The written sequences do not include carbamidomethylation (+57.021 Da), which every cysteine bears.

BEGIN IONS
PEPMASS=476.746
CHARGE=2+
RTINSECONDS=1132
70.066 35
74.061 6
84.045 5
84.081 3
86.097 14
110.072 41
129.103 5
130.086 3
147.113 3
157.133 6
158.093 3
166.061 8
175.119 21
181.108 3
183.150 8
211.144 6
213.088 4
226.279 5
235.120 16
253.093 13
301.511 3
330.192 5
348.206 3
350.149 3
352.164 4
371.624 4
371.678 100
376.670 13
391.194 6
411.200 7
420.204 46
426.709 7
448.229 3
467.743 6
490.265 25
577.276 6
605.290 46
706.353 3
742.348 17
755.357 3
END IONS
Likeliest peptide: LPHDVSER
How sure: very strong
PTMs: none | Monoisotopic mass: 951.4774 Da | Backbone bonds with an ion: 6 of 7 | From protein: Low specificity L-threonine aldolase (OGH68_04260, A0ABY6I1B2) | Location: 309-316 | Organism: Streptomyces peucetius | Order taken from the database: S6-E7
Peak annotations: 70.066 immonium P; 84.045 immonium E-H2O; 86.097 immonium L/I; 110.072 immonium H; 158.093 y1-NH3; 175.119 y1; 183.150 a2; 211.144 b2; 235.120 internal PH; 253.093 internal HD; 330.192 b3-H2O; 348.206 b3; 350.149 internal PHD; 352.164 internal HDV; 371.678 y6++; 391.194 y3; 411.200 y7-H2O++; 420.204 y7++; 467.743 precursor-H2O++; 490.265 y4; 605.290 y5; 742.348 y6

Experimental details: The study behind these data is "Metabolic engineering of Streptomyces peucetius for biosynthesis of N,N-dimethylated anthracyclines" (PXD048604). The specimen is from Streptomyces peucetius subsp. caesius. The peptides come from proteins digested with trypsin. MS/MS on Q Exactive HF, fragmentation by HCD.